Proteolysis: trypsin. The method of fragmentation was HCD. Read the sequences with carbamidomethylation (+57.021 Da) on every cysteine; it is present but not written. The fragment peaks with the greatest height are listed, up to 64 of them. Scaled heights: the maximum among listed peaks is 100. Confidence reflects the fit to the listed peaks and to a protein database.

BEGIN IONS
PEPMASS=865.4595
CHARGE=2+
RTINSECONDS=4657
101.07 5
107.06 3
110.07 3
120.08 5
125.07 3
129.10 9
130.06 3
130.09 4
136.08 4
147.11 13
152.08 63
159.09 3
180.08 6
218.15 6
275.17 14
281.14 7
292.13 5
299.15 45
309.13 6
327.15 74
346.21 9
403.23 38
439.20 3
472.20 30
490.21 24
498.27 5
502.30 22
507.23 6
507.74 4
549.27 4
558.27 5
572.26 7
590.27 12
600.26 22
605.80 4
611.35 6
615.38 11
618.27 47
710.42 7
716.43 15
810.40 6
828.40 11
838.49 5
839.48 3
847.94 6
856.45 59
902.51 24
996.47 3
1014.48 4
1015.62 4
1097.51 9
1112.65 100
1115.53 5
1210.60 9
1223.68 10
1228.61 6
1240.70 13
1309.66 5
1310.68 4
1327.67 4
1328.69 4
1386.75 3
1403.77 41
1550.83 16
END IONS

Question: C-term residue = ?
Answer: That is lysine (K).

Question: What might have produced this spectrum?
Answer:
* (ac)-HFYQPIWTLVGAGAK - high

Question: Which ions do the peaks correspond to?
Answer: 101.07 [imm Q] | 110.07 [imm H] | 120.08 [imm F] | 129.10 [y_1-H2O] | 130.09 [y_1-NH3] | 136.08 [imm Y] | 147.11 [y_1] | 152.08 [a_1] | 159.09 [imm W] | 180.08 [b_1] | 218.15 [y_2] | 275.17 [y_3] | 292.13 [internal-YQ] | 299.15 [a_2] | 309.13 [b_2-H2O] | 327.15 [b_2] | 346.21 [y_4] | 403.23 [y_5] | 439.20 [internal-FYQ] | 472.20 [b_3-H2O] | 490.21 [b_3] | 498.27 [internal-PIWT] | 502.30 [y_6] | 507.74 [b_7++] | 549.27 [b_8-H2O++] | 558.27 [b_8++] | 590.27 [a_4] | 600.26 [b_4-H2O] | 605.80 [b_9-H2O++] | 611.35 [internal-PIWTL] | 615.38 [y_7] | 618.27 [b_4] | 710.42 [internal-PIWTLV] | 716.43 [y_8] | 810.40 [b_6-H2O] | 828.40 [b_6] | 856.45 [prec-H2O++] | 902.51 [y_9] | 996.47 [b_7-H2O] | 1014.48 [b_7] | 1097.51 [b_8-H2O] | 1112.65 [y_11] | 1115.53 [b_8] | 1210.60 [b_9-H2O] | 1223.68 [y_12-NH3] | 1228.61 [b_9] | 1240.70 [y_12] | 1327.67 [b_10] | 1386.75 [y_13-NH3] | 1403.77 [y_13] | 1550.83 [y_14]

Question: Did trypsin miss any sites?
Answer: There are none.

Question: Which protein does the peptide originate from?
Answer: Sulfide:quinone oxidoreductase, mitochondrial (SQOR, Q9Y6N5), residues 80 to 94.